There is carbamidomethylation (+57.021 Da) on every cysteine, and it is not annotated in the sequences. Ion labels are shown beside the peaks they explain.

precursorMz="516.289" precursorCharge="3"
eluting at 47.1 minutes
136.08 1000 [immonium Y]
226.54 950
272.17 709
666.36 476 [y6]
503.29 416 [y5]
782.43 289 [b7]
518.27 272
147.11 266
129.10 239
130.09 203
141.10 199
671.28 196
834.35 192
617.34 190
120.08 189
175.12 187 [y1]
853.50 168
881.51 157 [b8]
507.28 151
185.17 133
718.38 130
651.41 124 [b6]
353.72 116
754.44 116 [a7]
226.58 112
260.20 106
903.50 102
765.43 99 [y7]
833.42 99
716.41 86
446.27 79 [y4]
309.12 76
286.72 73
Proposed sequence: LNRPGLMVYGGTIR
Reliability: probable, 90%
Formula: C68H115N21O18S | Share of listed intensity explained: 37% | Bonds covered: 6 of 13
Likely co-fragmented peptide: HAEDAFYVVTNAGR, 3+, precursor 517.25. Ions: y5 518.27 | y6 617.34 | b6 671.28 | y7 716.41 | b7 834.35

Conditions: The sample comes from Fomitopsis pinicola. Digest: trypsin. The instrument in this experiment was Orbitrap Exploris 480.